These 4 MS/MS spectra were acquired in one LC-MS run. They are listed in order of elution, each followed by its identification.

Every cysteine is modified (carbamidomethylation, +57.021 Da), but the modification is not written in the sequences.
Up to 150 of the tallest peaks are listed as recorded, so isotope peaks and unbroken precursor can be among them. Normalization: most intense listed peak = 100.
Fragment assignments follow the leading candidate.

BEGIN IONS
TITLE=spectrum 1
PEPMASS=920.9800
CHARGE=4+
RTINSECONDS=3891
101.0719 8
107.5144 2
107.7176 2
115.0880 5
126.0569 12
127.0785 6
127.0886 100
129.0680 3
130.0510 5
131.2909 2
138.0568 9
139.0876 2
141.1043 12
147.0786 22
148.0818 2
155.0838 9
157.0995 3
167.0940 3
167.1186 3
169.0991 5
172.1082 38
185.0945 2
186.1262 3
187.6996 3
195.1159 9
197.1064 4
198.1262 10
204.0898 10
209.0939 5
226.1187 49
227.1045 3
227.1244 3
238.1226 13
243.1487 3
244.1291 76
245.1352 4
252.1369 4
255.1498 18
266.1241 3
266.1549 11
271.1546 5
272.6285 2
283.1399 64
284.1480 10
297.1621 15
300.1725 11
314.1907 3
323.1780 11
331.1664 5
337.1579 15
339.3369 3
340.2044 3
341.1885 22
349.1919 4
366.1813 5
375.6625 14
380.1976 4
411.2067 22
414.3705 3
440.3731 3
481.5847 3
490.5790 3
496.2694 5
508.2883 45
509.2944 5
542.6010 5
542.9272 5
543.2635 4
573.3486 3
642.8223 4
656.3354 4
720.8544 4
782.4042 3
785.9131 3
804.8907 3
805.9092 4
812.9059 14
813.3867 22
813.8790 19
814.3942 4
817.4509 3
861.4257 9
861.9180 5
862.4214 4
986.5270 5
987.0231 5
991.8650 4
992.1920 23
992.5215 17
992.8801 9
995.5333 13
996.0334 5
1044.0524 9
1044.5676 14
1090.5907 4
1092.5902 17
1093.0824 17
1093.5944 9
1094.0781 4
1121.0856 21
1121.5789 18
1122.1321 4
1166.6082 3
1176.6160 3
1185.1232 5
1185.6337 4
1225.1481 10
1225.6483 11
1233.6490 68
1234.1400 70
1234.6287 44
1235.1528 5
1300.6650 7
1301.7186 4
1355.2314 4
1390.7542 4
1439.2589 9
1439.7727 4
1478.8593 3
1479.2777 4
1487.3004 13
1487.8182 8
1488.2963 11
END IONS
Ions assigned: y1 at 147.08, y2 at 244.13, y3 at 341.19, y12 at 1300.67, y15²⁺ at 785.91, y19²⁺ at 995.53, y20²⁺ at 1044.05, y21²⁺ at 1092.59, y22²⁺ at 1121.09, y23²⁺ at 1185.12, y24²⁺ at 1233.65, b8 at 861.43, b13²⁺ at 656.34, y1-H2O at 129.07, y1-NH3 at 130.05, y2-H2O at 226.12, y2-NH3 at 227.10, y23-NH3²⁺ at 1176.62, y24-NH3²⁺ at 1225.15, int(GPP) at 252.14, int(GGR) at 271.15, int(PQG) at 283.14, int(GPPP) at 349.19, int(PQGP) at 380.20, Imm-Q at 101.07, y1 isotope at 148.08, y2-H2O isotope at 227.12, y2 isotope at 245.14, b8 isotope at 862.42, y19²⁺ isotope at 996.03, y21²⁺ isotope at 1093.08, y22²⁺ isotope at 1121.58, y23²⁺ isotope at 1185.63, y24-NH3²⁺ isotope at 1225.65, y24²⁺ isotope at 1234.14
Suggested sequence: NPQQPQAPPAGKPQGPPPPPQGGRPPRPAQGQQPPQ isolated at M+1 (prob. 90%)
Chemical formula: C161H251N53O47 | Intensity explained: 42% | Protein match: Basic salivary proline-rich protein 4 (PRB4, P10163)

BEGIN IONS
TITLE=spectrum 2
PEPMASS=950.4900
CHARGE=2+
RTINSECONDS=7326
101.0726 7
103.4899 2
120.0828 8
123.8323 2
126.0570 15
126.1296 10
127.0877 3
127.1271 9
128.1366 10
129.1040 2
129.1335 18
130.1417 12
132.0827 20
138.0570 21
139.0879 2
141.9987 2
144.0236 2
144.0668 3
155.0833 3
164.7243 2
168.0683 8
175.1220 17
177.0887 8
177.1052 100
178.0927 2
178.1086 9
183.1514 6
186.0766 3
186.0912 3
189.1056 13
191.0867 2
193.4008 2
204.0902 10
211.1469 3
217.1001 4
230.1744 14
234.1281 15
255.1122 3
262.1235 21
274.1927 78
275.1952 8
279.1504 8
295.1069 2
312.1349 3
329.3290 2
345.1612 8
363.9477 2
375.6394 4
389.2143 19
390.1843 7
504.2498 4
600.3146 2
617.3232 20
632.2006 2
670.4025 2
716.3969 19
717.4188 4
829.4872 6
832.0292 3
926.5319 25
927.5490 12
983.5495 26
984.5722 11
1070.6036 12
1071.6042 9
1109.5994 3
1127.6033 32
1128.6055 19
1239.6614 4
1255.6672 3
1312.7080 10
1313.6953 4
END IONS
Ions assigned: y1 at 175.12, y2 at 274.19, y3 at 389.21, y4 at 504.25, y5 at 617.32, y6 at 716.40, y7 at 829.49, y8 at 926.53, y9 at 983.55, y10 at 1070.60, y11 at 1127.60, y12 at 1255.67, y13 at 1312.71, y11-H2O at 1109.60, a2 at 186.09, Imm-Q at 101.07, Imm-F at 120.08, y2 isotope at 275.20, y10 isotope at 1071.60, y11 isotope at 1128.61
Suggested sequence: (ac)-GNARFGQGSGPIVLDDVR (prob. 99%)
Chemical formula: C81H130N26O27 | Intensity explained: 43% | Protein match: Scavenger receptor cysteine-rich domain-containing protein DMBT1 (DMBT1, Q9UGM3)

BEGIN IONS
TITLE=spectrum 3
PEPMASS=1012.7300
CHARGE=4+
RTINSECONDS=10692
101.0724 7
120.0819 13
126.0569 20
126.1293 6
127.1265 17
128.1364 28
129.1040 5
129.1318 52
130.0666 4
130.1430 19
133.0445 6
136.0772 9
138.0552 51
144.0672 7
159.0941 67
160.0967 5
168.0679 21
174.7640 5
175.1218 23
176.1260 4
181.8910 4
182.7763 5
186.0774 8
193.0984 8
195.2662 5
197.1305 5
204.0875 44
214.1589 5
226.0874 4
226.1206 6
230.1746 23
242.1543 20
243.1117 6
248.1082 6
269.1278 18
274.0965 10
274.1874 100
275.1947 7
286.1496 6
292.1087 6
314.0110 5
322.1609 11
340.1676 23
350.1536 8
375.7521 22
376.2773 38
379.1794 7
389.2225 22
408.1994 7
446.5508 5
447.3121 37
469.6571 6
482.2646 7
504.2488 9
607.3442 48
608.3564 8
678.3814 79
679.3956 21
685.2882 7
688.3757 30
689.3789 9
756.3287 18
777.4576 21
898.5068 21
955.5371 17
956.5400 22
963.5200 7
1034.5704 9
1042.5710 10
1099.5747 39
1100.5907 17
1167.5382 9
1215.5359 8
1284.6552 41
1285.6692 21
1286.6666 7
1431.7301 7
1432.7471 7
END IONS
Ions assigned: y1 at 175.12, y2 at 274.19, y3 at 389.22, y4 at 504.25, y6 at 688.38, y8 at 898.51, y9 at 955.54, y10 at 1042.57, y11 at 1099.57, y13 at 1284.66, y14 at 1431.73, int(APG) at 226.12, int(GNA) at 243.11, int(PGN) at 269.13, int(APGN) at 340.17, Imm-Q at 101.07, Imm-F at 120.08, Imm-C(cam) at 133.04, Imm-W at 159.09, Imm-W isotope at 160.10, y1 isotope at 176.13, y6 isotope at 689.38, y13 isotope at 1285.67, y13 2nd isotope at 1286.67
Suggested sequence: TNDANVVCRQLGCGWAMSAPGNAWFGQGSGPIALDDVR (prob. 90%)
Chemical formula: C172H263N53O55S3 | Intensity explained: 38% | Protein match: Scavenger receptor cysteine-rich domain-containing protein DMBT1 (DMBT1, Q9UGM3)

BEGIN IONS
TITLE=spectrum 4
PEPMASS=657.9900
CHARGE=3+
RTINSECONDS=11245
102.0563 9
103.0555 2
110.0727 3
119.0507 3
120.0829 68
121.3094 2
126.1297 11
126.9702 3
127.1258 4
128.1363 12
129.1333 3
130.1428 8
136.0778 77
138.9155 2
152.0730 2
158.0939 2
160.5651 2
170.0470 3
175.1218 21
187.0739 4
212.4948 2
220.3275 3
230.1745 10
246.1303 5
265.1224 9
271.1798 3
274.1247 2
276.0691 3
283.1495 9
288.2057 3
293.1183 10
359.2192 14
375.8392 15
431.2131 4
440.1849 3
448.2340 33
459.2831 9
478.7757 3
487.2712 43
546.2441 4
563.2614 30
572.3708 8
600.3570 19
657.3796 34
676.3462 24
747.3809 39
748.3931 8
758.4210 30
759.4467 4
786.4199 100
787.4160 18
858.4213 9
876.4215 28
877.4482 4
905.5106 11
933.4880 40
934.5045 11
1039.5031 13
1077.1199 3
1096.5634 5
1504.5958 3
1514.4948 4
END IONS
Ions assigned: y1 at 175.12, y2 at 288.21, y3 at 448.23, y4 at 563.26, y5 at 676.35, y6 at 747.38, y7 at 876.42, y8 at 1039.50, y1-NH3 at 158.09, y2-NH3 at 271.18, y3-NH3 at 431.21, y4-NH3 at 546.24, y7-H2O at 858.42, int(CL) at 274.12, int(EFY) at 440.18, Imm-E at 102.06, Imm-F at 120.08, Imm-Y at 136.08
Suggested sequence: TKEQLGEFYEALDCLR (prob. 99%)
Chemical formula: C86H134N22O29S | Intensity explained: 43% | Protein match: Alpha-1-acid glycoprotein 1 (ORM1, P02763)

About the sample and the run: The sample was obtained from Homo sapiens. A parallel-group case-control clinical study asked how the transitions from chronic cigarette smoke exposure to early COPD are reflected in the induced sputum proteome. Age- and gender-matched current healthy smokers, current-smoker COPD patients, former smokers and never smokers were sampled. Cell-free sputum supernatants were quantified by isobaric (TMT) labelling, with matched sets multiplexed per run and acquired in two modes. Sample details: material: induced sputum supernatant. Spectra were acquired by HCD fragmentation.